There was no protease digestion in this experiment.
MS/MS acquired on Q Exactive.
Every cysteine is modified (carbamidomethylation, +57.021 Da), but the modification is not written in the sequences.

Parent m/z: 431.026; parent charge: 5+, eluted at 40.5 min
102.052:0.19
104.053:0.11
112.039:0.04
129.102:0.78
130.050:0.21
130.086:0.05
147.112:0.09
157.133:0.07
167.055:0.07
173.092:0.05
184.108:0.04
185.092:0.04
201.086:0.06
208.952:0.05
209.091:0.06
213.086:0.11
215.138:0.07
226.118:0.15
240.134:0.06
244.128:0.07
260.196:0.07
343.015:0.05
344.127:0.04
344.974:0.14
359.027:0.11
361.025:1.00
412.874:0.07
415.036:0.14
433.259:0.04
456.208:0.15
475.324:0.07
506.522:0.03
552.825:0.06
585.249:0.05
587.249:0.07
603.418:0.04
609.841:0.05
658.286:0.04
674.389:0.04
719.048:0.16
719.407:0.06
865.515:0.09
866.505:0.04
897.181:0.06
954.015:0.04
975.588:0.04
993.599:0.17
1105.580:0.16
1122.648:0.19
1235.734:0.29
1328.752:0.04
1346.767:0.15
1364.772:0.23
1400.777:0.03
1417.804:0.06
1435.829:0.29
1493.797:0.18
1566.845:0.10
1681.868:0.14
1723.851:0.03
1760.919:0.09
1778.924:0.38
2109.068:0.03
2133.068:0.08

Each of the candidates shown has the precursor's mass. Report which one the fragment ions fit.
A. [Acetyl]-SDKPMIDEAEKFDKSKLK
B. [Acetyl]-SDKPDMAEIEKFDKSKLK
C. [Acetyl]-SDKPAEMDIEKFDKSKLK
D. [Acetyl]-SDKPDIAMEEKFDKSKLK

Candidate B. In terms of matched b and y ions, the counts are 12 for A, 16 for B, 13 for C and 14 for D.

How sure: 99%
Annotated peaks: 147.112 [y(1)], 260.196 [y(2)], 475.324 [y(4)], 603.418 [y(5)], 865.515 [y(7)], 433.259 [y(7) 2+], 993.599 [y(8)], 1122.648 [y(9)], 1235.734 [y(10)], 1364.772 [y(11)], 1566.845 [y(13)], 1681.868 [y(14)], 1778.924 [y(15)], 954.015 [y(16) 2+], 130.050 [b(1)], 585.249 [b(5)], 129.102 [y(1)-H2O], 130.086 [y(1)-NH3], 975.588 [y(8)-H2O], 552.825 [y(9)-H2O 2+], 1346.767 [y(11)-H2O], 1417.804 [y(12)-H2O], 1760.919 [y(15)-H2O], 344.127 [internal-PDM], 456.208 [internal-DKPD], 104.053 [imm(M)]